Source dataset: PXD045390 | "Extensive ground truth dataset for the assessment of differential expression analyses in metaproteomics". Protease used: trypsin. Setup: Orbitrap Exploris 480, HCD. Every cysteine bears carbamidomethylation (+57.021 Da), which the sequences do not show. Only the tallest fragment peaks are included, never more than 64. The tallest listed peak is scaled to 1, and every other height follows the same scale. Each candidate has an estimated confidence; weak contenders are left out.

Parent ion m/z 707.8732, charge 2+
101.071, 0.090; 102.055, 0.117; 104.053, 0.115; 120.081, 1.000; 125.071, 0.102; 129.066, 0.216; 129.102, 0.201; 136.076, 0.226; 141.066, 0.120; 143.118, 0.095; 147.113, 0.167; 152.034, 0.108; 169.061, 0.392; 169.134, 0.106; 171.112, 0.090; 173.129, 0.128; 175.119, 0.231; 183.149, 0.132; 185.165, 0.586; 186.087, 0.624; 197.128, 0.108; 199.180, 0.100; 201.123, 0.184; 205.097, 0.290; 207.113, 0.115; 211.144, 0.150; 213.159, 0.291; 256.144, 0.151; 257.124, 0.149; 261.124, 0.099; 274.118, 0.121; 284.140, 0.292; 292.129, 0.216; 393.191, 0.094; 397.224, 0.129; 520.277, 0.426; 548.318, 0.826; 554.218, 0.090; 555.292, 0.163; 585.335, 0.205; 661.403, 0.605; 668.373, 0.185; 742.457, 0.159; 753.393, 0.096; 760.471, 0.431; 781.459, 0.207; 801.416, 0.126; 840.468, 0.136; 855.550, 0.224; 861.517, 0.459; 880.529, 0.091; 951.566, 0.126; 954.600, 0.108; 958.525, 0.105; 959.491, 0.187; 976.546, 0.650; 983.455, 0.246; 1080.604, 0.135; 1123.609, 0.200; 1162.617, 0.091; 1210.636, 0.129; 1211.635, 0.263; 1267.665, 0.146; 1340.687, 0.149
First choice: FGSFDTVLPYLR (prob. 99%)
Cleavages seen: 9 of 11
Neutral mass: 1413.732 Da
Marked peaks:
120.081,immonium F
136.076,immonium Y
173.129,internal-TV-CO
175.119,y1
183.149,internal-LP-CO
185.165,internal-VL-CO
201.123,internal-TV
205.097,b2
211.144,internal-LP
213.159,internal-VL
261.124,internal-PY
274.118,b3-H2O
292.129,b3
548.318,y4
554.218,b5
661.403,y5
760.471,y6
861.517,y7
958.525,y8-H2O
976.546,y8
1123.609,y9
1210.636,y10
1267.665,y11